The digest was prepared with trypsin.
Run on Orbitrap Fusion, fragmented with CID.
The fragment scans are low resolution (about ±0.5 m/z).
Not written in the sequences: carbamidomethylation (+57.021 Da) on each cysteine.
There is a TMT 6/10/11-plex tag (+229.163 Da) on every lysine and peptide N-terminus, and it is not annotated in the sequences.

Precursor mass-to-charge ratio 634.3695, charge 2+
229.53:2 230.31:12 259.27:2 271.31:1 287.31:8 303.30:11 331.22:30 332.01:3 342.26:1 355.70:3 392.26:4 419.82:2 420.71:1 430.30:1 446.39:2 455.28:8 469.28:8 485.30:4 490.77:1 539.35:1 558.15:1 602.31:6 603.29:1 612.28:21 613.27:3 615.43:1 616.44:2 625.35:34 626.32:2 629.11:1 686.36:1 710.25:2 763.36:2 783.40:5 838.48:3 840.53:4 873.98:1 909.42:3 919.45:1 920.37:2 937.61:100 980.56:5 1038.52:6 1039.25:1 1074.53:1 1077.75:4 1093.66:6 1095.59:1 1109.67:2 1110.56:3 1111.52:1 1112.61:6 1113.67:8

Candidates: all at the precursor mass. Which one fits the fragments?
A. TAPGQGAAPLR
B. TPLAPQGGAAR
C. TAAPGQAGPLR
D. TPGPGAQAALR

Best fit: D
Count of matched b and y ions: 5 for A, 7 for B, 5 for C and 17 for D.

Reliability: 0.99
Fragment annotation:
- 430.30: y4
- 783.40: y8
- 392.26: y8 2+
- 840.53: y9 +G
- 937.61: y10 +P
- 469.28: y10 2+
- 331.22: b1 +T
- 485.30: b3 +PG
- 838.48: b7
- 909.42: b8 +A
- 980.56: b9 +A
- 1093.66: b10 +L
- 612.28: y6-NH3
- 303.30: a1
- 625.35: p-H2O 2+
- 613.27: y6-NH3 isotope